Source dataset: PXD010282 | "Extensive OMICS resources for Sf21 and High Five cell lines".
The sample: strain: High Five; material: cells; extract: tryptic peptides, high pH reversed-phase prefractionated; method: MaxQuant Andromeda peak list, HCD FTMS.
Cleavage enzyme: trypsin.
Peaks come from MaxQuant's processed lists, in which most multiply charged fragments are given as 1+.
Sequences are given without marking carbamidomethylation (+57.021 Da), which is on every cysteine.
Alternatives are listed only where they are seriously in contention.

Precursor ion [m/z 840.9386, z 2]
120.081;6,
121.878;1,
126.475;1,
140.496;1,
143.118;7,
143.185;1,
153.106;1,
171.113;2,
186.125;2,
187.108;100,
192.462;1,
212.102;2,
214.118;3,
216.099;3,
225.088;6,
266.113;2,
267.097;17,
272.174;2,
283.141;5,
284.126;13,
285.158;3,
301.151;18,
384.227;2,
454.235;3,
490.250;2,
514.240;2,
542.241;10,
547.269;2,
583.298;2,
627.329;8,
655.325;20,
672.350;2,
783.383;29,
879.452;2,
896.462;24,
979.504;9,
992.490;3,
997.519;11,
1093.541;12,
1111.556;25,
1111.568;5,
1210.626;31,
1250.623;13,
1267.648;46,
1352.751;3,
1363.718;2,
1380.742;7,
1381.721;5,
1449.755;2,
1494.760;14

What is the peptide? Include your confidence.
FQEHLQLTNVGINPA
Reliability: very high
Next best: nothing close

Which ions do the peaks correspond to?
F immonium (120.081); GI-CO internal (143.118); GI internal (171.113); NV-CO internal (186.125); y2 (187.108); NP internal (212.102); NV internal (214.118); TN internal (216.099); y3-H2O (283.141); y3-NH3 (284.126); GIN internal (285.158); y3 (301.151); NVGI internal (384.227); y5-NH3 (454.235); b8-H2O^2 (490.250); a4 (514.240); b4 (542.241); b9-H2O^2 (547.269); a5 (627.329); b5 (655.325); b6 (783.383); b7-NH3 (879.452); b7 (896.462); b8-H2O (979.504); b8 (997.519); b9-H2O (1093.541); b9 (1111.556); b10 (1210.626); b11-NH3 (1250.623); b11 (1267.648); b12-NH3 (1363.718); b12 (1380.742); b13 (1494.760)

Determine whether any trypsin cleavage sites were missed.
Zero.

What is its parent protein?
Clathrin heavy chain (LOC118274453, A0A9R0EXF0, Spodoptera frugiperda), residues 9 to 23; the same sequence is also encoded elsewhere (other genes: 1).

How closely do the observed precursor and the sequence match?
With a calculated m/z of 840.9388, the error comes to -0.3 ppm.